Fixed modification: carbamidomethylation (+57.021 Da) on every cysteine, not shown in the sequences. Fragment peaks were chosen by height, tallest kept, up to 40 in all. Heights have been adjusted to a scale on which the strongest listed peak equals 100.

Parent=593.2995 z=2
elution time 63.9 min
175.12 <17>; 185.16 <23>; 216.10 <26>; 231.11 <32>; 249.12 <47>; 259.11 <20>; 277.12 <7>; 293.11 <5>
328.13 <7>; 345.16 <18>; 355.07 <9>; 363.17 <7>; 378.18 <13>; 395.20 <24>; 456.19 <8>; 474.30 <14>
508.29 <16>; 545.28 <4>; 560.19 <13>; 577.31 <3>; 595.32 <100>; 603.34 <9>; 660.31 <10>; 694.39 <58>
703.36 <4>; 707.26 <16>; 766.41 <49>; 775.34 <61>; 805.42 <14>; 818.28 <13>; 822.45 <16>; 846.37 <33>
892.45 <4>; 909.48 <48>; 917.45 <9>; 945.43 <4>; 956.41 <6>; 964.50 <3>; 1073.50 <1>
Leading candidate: EFSQVSLYGR - confident, 99%
Elemental formula: C53H80N14O17 | Monoisotopic mass: 1184.5826 Da | Share of listed intensity explained: 57% | Bond coverage: 7 of 9 | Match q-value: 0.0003 | Order not shown by the fragments: E1-F2, Y8-G9
Assignments:
175.12,y1
216.10,int. SQ
249.12,a2
259.11,b2-H2O
277.12,b2
345.16,int. FSQ-H2O
363.17,int. FSQ
378.18,y3-NH3
395.20,y3
508.29,y4
577.31,y5-H2O
595.32,y5
694.39,y6
805.42,y7-NH3
822.45,y7
892.45,y8-NH3
909.48,y8

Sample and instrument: Sampled organism(s): Salmo salar. Conditions of this sample: material: blood plasma. The digestion used trypsin. MS/MS acquired on Q Exactive.